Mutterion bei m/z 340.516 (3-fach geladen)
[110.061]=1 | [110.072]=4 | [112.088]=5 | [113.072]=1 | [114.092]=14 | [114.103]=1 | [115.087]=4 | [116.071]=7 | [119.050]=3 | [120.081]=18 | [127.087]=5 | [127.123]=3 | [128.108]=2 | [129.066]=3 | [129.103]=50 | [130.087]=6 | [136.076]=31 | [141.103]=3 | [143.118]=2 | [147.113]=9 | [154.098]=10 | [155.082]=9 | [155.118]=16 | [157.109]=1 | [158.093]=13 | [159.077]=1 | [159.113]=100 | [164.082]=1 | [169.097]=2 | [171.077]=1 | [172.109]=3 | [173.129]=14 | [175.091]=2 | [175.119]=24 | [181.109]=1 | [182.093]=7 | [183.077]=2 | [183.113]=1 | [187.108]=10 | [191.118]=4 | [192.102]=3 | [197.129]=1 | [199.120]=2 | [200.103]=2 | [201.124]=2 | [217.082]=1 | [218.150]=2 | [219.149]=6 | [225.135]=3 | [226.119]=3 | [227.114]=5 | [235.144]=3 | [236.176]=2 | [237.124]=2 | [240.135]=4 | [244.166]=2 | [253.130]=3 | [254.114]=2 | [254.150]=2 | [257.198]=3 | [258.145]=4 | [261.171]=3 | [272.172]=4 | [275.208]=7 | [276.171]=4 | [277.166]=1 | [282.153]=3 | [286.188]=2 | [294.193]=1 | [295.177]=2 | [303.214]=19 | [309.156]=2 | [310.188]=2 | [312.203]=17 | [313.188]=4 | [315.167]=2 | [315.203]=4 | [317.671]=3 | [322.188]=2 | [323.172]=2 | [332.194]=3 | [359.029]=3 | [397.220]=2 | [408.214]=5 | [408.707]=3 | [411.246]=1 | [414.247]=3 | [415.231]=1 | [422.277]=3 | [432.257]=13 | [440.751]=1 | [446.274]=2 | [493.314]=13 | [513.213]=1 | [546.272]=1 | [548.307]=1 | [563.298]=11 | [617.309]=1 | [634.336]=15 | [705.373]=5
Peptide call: SVQAAMEKR
Conf.: 99%
Molecular formula: C41H74N14O14S | Calculated monoisotopic mass: 1018.5230 Da | Matched intensity: 39% | Cleavages seen: 7 of 8
Peak labels: a2 at 159.11, y1 at 175.12, y2 at 303.21, y5 at 634.34, y1-17 at 158.09, y3 at 432.26, y4 at 563.30, b2 at 187.11, y7-18^2 at 408.21, y6 at 705.37, imm R-17 at 112.09, y5^2 at 317.67, y4^2 at 282.15, y7-17^2 at 408.71, y3-18 at 414.25, y2-17 at 286.19, b2-18 at 169.10, y5-17^2 at 309.16, b3 at 315.17, y3-17 at 415.23, y5-17 at 617.31, y1-18 at 157.11, y4-17 at 546.27

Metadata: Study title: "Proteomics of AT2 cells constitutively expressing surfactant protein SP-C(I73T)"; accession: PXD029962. Biological source: Mus musculus. Proteomic comparison of isolated lung alveolar type 2 cells from postnatal day 21 mice. Mice carry the surfactant protein C I73T knock-in mutation, with or without AT2-specific Emc3 deletion, and are compared with controls. The aim is to see how Emc3 loss changes the proteome altered by the mutation. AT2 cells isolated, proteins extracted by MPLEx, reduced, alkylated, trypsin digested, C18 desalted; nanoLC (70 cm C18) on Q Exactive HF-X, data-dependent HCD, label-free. Conditions of this sample: strain: C57BL/6J; material: isolated lung alveolar type 2 cells; genotype: Sftpc I73T knock-in with Emc3 deletion in AT2 cells (I73T/CreERT;Emc3 flox/flox). Enzyme used for proteolysis: trypsin. How were the ions fragmented? By HCD.